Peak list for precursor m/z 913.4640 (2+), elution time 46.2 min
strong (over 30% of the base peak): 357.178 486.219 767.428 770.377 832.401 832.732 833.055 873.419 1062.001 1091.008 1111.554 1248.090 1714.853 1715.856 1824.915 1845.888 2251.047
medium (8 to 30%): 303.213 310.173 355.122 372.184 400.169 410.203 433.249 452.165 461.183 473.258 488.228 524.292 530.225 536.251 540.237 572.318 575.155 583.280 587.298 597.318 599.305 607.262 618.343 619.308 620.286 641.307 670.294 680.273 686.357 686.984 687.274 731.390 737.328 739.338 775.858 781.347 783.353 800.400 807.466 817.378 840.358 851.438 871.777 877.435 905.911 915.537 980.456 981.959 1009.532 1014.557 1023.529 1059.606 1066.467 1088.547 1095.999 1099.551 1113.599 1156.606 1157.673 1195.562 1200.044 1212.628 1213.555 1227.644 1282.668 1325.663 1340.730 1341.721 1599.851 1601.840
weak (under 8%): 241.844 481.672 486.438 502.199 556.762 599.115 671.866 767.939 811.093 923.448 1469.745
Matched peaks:
ion	m/z
y2	310.173
y5	597.318
y7	767.428
y9	1009.532
y10	1156.606
y11	1227.644
y12	1340.730
y13	1469.745
b3	357.178
b4	486.219
b5	599.305
Leading candidate: NLEEIAFNQGISSIYK
Match confidence: very likely, 90%
Molecular formula: C82H128N20O27
Calculated monoisotopic mass: 1824.9258 Da
Error: -6.8 ppm
Cleavages seen: 8 of 15
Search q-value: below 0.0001
From protein: Uncharacterized protein (SAMN05444388_103160, A0A1M5KR62)
Protein's organism: Flavobacterium johnsoniae
Stretches of unproven order: N1-E3, N8-Q9, G10-I11, S12-I14, Y15-K16
Likely interfering peptide: MLPFAGYNMPITYEGVNAEHETVR [z=3] - y6 770.377, y10 1111.554, y16 1845.888, y20 2251.047

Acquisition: This one is from Flavobacterium johnsoniae. For digestion, trypsin was used. Spectra from timsTOF Pro.